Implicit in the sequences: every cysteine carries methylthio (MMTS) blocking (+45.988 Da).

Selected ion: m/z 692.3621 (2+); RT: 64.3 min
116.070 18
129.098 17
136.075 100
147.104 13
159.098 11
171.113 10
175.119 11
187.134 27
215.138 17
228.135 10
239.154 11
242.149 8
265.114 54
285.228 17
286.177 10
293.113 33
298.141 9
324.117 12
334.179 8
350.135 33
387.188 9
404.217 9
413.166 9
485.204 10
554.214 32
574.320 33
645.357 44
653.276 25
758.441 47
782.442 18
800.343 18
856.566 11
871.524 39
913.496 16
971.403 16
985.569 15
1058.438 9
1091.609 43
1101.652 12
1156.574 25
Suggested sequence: YEGYLLAGLQEK
Confidence: near certain
Alternatives: none in contention
Modified residues: none
Elemental formula: C64H98N14O20
Mass error: +1.1 ppm
Bond coverage: 7 of 11
Source protein: Vitellogenin (EOD39_12989, A0A662YPP2)
Location: 30-41
Order not shown by the fragments: Y1-E2, G8-L9, Q10-K12
Annotation: 136.075 = immonium Y, 171.113 = GL internal, 242.149 = LQ internal, 293.113 = b(2), 334.179 = GYL internal, 350.135 = b(3), 387.188 = y(3)-NH3, 404.217 = y(3), 574.320 = y(5), 645.357 = y(6), 758.441 = y(7), 871.524 = y(8), 1091.609 = y(10)

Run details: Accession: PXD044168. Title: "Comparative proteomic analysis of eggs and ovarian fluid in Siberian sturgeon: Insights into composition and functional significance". Organism(s): Acipenser baerii. Protease for the digest: trypsin. Acquired on Orbitrap Exploris 480.